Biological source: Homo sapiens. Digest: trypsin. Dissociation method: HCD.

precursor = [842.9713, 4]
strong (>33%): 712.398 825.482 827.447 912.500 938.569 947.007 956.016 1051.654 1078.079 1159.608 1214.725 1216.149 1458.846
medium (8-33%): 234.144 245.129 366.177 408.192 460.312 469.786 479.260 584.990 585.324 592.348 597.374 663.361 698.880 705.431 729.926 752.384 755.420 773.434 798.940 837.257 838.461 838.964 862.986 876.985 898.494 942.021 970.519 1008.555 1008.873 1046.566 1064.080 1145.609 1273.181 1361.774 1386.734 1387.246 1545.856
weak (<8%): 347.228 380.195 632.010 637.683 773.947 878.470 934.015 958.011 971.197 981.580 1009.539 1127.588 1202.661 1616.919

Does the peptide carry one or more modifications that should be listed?
Yes. Present: carbamidomethylation on C9.

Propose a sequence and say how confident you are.
#1 EVRRAAIQC[Carbamidomethyl]LQALSGVASPFYLIIDHLISK: 99%

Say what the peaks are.
y2	234.144
y3	347.228
y4	460.312
y5	597.374
y6	712.398
y7	825.482
y8	938.569
y8 2+	469.786
y9	1051.654
y10	1214.725
y11	1361.774
y12	1458.846
y12 2+	729.926
y13	1545.856
y13 2+	773.434
y14	1616.919
b11 2+	663.361
b12 2+	698.880
b13 2+	755.420
b14 2+	798.940
b15 2+	827.447
b16 2+	876.985
b16 3+	584.990
b17 2+	912.500
b18 2+	956.016
b18 3+	637.683
b20 2+	1078.079
b21 2+	1159.608
b22 2+	1216.149
b25 2+	1386.734
b26 3+	970.519
b18-H2O 2+	947.007
parent-H2O 4+	838.461
PF internal	245.129
IDH internal	366.177
PFY internal	408.192
IIDH internal	479.260
b16 3+ 13C	585.324
b25 2+ 13C	1387.246

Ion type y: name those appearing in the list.
y2, y3, y4, y5, y6, y7, y8, y9, y10, y11, y12, y13 and y14.

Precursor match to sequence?
Calculated m/z: 842.9682; error: +3.6 ppm.